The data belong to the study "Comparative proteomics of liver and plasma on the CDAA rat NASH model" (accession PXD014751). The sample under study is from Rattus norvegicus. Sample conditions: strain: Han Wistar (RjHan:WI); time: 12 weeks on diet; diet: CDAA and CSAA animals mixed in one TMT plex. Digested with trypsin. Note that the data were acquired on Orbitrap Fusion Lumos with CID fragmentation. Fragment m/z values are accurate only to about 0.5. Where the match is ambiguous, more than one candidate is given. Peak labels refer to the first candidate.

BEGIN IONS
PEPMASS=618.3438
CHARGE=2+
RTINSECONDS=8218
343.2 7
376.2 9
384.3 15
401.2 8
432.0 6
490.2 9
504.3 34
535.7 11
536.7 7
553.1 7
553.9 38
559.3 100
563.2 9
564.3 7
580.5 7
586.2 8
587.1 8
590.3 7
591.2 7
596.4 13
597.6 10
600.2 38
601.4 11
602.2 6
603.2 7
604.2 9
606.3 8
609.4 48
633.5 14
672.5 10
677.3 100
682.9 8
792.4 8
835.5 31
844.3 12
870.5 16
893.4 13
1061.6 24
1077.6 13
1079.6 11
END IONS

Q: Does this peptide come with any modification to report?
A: Yes, report a TMT 6/10/11-plex tag on the N-terminus.

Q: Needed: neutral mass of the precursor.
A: Evaluating 2 × (m/z − 1.00728) gives 1234.673 Da.

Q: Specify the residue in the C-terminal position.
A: The residue is arginine (R).

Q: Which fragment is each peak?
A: 401.2: y3; 677.3: y5; 792.4: y6; 893.4: y7; 343.2: b1; 559.3: b3; 672.5: b4; 835.5: b5; 1061.6: b7; 384.3: y3-NH3; 609.4: precursor-H2O^2

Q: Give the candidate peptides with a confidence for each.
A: (+229.16)-LTDLYPER
Estimated confidence: high, 99%

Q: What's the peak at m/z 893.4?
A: The signal at m/z 893.4 corresponds to y7, namely the last 7 residues (TDLYPER), charge 1+.

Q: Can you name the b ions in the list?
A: b1, b3, b4, b5 and b7.

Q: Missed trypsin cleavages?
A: No missed cleavages.